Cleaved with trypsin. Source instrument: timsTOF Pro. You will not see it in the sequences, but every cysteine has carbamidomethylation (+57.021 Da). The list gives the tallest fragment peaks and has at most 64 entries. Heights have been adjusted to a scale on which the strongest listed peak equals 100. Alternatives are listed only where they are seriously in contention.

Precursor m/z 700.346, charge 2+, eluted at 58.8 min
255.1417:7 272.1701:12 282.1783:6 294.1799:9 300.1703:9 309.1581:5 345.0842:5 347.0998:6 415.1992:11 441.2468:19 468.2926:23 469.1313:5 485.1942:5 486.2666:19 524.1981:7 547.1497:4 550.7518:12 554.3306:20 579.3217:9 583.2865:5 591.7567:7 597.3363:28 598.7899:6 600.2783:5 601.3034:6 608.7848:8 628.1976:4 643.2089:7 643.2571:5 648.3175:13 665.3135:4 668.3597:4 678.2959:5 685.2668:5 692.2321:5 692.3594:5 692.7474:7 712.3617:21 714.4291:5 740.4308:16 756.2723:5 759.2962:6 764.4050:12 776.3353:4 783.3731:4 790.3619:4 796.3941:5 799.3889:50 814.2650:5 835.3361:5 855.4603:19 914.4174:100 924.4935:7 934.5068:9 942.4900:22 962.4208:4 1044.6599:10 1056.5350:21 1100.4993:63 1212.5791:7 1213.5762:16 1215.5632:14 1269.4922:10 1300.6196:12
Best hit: VSLWDSDEPVPR
Chance of being right: 99%
Formula: C62H94N16O21
Calculated monoisotopic mass: 1398.6779 Da
Matched intensity: 54%
Cleavages seen: 9 of 11
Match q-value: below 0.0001
Measured neutral mass: 1398.677 Da
Order not fixed by the main ion series: P9-V10, P11-R12
Peak assignments:
y2	272.1701
y4	468.2926
y5	597.3363
y6	712.3617
y7	799.3889
y8	914.4174
y9	1100.4993
y9++	550.7518
y10	1213.5762
y11	1300.6196
b4	486.2666
b5	601.3034
y2-NH3	255.1417
y5-H2O	579.3217
y10-NH3++	598.7899
b3-H2O	282.1783
b5-H2O	583.2865
internal-PVP	294.1799
internal-LW	300.1703
internal-LWD	415.1992